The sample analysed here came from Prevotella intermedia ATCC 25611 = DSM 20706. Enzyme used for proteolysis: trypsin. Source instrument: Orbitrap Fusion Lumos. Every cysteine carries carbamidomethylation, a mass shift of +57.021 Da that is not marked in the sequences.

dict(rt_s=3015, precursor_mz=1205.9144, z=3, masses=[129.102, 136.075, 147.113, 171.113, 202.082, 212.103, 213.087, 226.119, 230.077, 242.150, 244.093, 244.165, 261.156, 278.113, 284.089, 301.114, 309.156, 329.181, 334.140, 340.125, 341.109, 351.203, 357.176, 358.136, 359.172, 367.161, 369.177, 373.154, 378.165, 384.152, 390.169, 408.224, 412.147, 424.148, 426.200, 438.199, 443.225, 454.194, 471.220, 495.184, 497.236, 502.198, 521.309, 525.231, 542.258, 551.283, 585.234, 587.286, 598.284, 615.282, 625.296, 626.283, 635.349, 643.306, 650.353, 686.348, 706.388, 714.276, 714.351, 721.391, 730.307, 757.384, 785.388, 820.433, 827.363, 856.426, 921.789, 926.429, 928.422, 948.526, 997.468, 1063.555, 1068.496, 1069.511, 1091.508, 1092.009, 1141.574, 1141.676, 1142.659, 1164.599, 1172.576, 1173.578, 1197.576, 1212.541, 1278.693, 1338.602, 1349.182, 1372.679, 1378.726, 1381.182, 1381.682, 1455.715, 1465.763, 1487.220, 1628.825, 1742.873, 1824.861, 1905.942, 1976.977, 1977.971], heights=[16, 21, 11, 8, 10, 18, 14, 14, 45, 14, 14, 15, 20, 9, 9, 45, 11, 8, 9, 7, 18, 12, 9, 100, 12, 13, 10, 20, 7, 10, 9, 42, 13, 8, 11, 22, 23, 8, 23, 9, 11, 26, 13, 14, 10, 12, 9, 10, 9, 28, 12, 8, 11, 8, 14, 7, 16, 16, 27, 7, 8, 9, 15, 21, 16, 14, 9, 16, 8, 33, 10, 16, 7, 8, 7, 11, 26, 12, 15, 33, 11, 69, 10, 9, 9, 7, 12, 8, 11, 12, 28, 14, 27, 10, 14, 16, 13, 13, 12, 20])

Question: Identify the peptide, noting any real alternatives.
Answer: NDAGIATPDPGAM[Oxidation]ELVAAYNYSTLTDKNANIFGGK
ID confidence: very strong, 99%

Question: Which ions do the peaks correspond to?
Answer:
* 129.102 = y1-H2O
* 136.075 = Y immonium
* 147.113 = y1
* 171.113 = internal GI
* 202.082 = a2
* 213.087 = internal PD
* 226.119 = internal PGA
* 230.077 = b2
* 242.150 = internal AGI
* 244.093 = internal DAG
* 261.156 = y3
* 278.113 = internal YN
* 284.089 = b3-NH3
* 301.114 = b3
* 340.125 = b4-H2O
* 341.109 = b4-NH3
* 357.176 = internal DAGI
* 358.136 = b4
* 367.161 = internal PDPG
* 373.154 = internal PGAM[Oxidation]
* 390.169 = internal M[Oxidation]EL
* 408.224 = y4
* 438.199 = internal PDPGA
* 443.225 = a5
* 454.194 = b5-NH3
* 471.220 = b5
* 502.198 = internal PGAM[Oxidation]E
* 521.309 = y5
* 525.231 = b6-NH3
* 542.258 = b6
* 585.234 = internal PDPGAM[Oxidation]
* 615.282 = internal PGAM[Oxidation]EL
* 625.296 = b7-H2O
* 626.283 = b7-NH3
* 635.349 = y6
* 643.306 = b7
* 706.388 = y7
* 820.433 = y8
* 948.526 = y9
* 1063.555 = y10
* 1164.599 = y11
* 1349.182 = y26-CH4SO^2
* 1372.679 = y26-NH3^2
* 1378.726 = y13
* 1381.182 = y26^2
* 1381.682 = y26^2+i
* 1465.763 = y14
* 1487.220 = y28^2
* 1628.825 = y15
* 1742.873 = y16
* 1905.942 = y17
* 1976.977 = y18
* 1977.971 = y18+i